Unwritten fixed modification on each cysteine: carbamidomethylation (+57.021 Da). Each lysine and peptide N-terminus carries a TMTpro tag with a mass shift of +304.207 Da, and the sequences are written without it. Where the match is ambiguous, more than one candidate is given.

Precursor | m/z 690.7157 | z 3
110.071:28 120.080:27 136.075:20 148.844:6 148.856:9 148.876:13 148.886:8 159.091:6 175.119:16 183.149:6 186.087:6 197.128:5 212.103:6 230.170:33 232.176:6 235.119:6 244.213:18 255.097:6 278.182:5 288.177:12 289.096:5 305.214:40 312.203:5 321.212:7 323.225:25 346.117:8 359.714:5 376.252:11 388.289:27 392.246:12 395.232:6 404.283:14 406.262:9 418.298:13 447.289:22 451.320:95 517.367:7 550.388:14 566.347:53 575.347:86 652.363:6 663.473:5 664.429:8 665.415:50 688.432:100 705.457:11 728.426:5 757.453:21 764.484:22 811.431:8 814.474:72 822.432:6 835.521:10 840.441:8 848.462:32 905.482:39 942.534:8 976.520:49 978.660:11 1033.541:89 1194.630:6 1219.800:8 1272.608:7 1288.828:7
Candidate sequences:
#1 AAQLCGAGMAAVVDK | near certain
PTMs: only the fixed ones
Theoretical neutral mass: 2069.1259 Da
Precursor error: -0.3 ppm
Explained intensity: 55%
Cleavages seen: 13 of 14
From protein: Hexokinase-2 (Hk2, O08528)
Position in protein: 830-844
Measured neutral mass: 2069.125 Da
Residues whose order the peaks leave open: M9-A10
Annotation: y_1+ at 451.320, y_2+ at 566.347, y_3+ at 665.415, y_4+ at 764.484, y_5+ at 835.521, b_1+ at 376.252, b_2+ at 447.289, b_3+ at 575.347, b_4+ at 688.432, b_5+ at 848.462, b_6+ at 905.482, b_7+ at 976.520, b_8+ at 1033.541, GAG internal at 186.087, CGA internal at 289.096, CGAG internal at 346.117, intact tag at 305.214

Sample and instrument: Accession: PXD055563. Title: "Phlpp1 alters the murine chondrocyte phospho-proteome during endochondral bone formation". The material is from Mus musculus. Sample details: material: chondrocytes; extract: total protein (unenriched); fraction: 08. For digestion, trypsin was used. Instrument: Orbitrap Fusion Lumos.